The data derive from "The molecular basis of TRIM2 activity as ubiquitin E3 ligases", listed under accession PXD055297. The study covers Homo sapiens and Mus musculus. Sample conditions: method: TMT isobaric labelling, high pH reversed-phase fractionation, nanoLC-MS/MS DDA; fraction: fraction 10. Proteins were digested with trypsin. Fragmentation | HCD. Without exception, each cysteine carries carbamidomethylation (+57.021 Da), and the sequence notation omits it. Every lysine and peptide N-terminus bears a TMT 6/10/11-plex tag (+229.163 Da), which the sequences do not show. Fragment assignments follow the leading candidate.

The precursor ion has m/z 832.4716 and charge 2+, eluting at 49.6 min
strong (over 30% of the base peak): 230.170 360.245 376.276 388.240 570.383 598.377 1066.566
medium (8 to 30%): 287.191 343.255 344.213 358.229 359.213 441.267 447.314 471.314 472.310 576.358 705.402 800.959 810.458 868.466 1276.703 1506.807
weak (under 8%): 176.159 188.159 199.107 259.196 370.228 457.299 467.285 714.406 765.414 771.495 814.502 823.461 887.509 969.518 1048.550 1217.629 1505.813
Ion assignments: 376.276 is y1, 447.314 is y2, 576.358 is y3, 705.402 is y4, 868.466 is y5, 969.518 is y6, 1066.566 is y7, 1276.703 is y9, 287.191 is b1, 388.240 is b2, 598.377 is b4, 1217.629 is b9, 1048.550 is y7-H2O, 370.228 is b2-H2O, 467.285 is b3-H2O, 259.196 is a1, 360.245 is a2, 457.299 is a3, 570.383 is a4, 823.461 is p-H2O^2+, 199.107 is internal-TP, 230.170 is tag ion
Hits:
1. GTPLPTYEEAK	99%
Modifications: only the fixed ones | Monoisotopic mass: 1662.9234 Da | Error: +3.1 ppm | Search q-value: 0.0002